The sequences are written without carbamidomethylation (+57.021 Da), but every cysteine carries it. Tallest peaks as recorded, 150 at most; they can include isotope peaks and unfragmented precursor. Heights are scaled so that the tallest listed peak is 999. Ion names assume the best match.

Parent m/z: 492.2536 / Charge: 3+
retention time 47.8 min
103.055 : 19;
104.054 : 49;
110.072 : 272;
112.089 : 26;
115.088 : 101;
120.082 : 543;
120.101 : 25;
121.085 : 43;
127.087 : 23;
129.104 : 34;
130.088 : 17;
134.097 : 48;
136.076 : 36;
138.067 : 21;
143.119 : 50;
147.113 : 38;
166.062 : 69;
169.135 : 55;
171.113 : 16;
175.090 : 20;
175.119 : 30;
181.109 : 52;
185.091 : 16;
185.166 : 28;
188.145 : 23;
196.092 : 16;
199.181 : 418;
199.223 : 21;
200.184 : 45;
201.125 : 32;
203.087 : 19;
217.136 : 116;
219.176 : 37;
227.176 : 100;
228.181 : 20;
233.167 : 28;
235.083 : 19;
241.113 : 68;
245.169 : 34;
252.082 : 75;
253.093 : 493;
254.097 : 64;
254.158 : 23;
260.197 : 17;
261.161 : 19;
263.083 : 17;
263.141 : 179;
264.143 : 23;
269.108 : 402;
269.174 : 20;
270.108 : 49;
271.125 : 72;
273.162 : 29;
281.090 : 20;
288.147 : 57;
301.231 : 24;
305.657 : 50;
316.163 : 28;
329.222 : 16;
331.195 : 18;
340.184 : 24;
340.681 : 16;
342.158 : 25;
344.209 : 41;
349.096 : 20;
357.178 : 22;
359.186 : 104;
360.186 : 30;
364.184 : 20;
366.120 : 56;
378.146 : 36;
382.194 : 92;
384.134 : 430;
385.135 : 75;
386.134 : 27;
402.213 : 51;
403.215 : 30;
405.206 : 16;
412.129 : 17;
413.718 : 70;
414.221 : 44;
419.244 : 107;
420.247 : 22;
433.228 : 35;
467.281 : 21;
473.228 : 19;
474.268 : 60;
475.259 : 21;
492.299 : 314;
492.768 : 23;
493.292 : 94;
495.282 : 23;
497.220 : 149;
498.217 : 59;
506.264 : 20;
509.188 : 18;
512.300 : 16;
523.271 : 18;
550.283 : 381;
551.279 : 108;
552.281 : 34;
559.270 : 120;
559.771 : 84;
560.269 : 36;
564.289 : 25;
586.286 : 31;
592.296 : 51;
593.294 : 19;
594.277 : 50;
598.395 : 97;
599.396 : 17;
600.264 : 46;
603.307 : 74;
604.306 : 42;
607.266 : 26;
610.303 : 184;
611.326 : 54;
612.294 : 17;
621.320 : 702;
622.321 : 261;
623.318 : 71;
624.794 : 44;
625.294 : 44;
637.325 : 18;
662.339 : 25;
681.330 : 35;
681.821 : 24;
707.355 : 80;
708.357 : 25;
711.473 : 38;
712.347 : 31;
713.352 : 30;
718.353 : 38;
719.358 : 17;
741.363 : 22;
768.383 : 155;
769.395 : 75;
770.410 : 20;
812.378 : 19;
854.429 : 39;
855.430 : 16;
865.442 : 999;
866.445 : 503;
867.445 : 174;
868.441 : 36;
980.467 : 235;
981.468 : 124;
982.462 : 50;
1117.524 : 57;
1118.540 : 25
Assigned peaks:
263.14,y2 +PF
419.24,y3 +R
550.28,y4 +M
621.32,y5 +A
768.38,y6 +F
865.44,y7 +P
433.23,y7^2+
980.47,y8 +D
1117.52,y9 +H
559.27,y9^2+
624.79,y10^2+ +M
681.33,y11^2+ +I
227.18,b2 +II
495.28,b4 +MH
610.30,b5 +D
305.66,b5^2+
707.36,b6 +P
854.43,b7 +F
402.21,y3-NH3
592.30,b5-H2O
199.18,a2
467.28,a4
175.09,internal AM-CO
203.09,internal AM
241.11,internal MH-CO
253.09,internal HD
269.11,internal MH
359.19,internal AMR
382.19,internal IMH
384.13,internal MHD
497.22,internal IMHD
603.31,internal PFAMR
104.05,imm. M
110.07,imm. H
112.09,imm. R-NH3
120.08,imm. F
121.09,imm. F isotope
200.18,a2 isotope
228.18,b2 isotope
254.10,internal HD isotope
264.14,y2 isotope
270.11,internal MH isotope
360.19,internal AMR isotope
385.14,internal MHD isotope
420.25,y3 isotope
559.77,y9^2+ isotope
560.27,y9^2+ 2nd isotope
604.31,internal PFAMR isotope
622.32,y5 isotope
625.29,y10^2+ isotope
708.36,b6 isotope
855.43,b7 isotope
866.45,y7 isotope
867.45,y7 2nd isotope
981.47,y8 isotope
Hits:
- IIMHDPFAMRPF [99%]
Mods: none
Calculated mass: 1473.7261 Da
Precursor error: +8.7 ppm
Intensity explained: 70%
Bond coverage: 10 of 11
Cleavage: one end was not made by the enzyme
Stretches of unproven order: P11-F12

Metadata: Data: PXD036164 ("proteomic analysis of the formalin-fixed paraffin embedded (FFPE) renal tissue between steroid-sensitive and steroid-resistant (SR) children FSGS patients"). The sample was taken from Homo sapiens. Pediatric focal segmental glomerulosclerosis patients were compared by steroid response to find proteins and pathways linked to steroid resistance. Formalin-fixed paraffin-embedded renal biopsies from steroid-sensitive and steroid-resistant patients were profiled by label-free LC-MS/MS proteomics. Sample conditions: material: kidney biopsy, formalin-fixed paraffin-embedded; clinical group: focal segmental glomerulosclerosis (children). Protease for the digest: trypsin. Measured on Q Exactive HF (HCD).